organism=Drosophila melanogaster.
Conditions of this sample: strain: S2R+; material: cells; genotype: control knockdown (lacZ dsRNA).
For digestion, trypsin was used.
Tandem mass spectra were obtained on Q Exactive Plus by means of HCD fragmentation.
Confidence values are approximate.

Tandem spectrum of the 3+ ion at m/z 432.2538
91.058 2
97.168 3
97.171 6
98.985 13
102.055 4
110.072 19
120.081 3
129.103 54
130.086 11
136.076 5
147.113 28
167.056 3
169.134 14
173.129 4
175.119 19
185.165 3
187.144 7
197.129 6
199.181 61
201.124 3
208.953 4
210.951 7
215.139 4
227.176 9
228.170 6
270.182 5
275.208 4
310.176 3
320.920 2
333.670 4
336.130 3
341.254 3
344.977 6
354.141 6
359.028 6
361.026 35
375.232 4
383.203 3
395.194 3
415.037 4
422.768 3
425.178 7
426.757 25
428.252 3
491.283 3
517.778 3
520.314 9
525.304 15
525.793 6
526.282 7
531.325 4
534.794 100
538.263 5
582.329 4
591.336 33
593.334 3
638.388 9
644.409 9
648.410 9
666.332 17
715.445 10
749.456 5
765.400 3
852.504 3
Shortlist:
  LISEHAIQQKK	99%
PTMs: none
Formula: C57H99N17O17
Cleavages seen: 9 of 10
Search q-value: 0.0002
Peaks accounted for:
91.058 2 ?
97.168 3 ?
97.171 6 ?
98.985 13 ?
102.055 4 imm(E)
110.072 19 imm(H)
120.081 3 ?
129.103 54 y1-18
130.086 11 y1-17
136.076 5 ?
147.113 28 y1
167.056 3 ?
169.134 14 ?
173.129 4 int. IS-28
175.119 19 ?
185.165 3 ?
187.144 7 ?
197.129 6 ?
199.181 61 a2
201.124 3 int. IS
208.953 4 ?
210.951 7 ?
215.139 4 ?
227.176 9 b2
228.170 6 ?
270.182 5 ?
275.208 4 y2
310.176 3 ?
320.920 2 ?
333.670 4 ?
336.130 3 int. SEH-18
341.254 3 ?
344.977 6 ?
354.141 6 int. SEH
359.028 6 ?
361.026 35 ?
375.232 4 ?
383.203 3 ?
395.194 3 ?
415.037 4 ?
422.768 3 ?
425.178 7 int. SEHA
426.757 25 y7^2
428.252 3 ?
491.283 3 y8^2
517.778 3 ?
520.314 9 ?
525.304 15 ?
525.793 6 y9-18^2
526.282 7 y9-17^2
531.325 4 y4
534.794 100 y9^2
538.263 5 ?
582.329 4 y10-18^2
591.336 33 y10^2
593.334 3 ?
638.388 9 ?
644.409 9 y5
648.410 9 ?
666.332 17 ?
715.445 10 y6
749.456 5 ?
765.400 3 ?
852.504 3 y7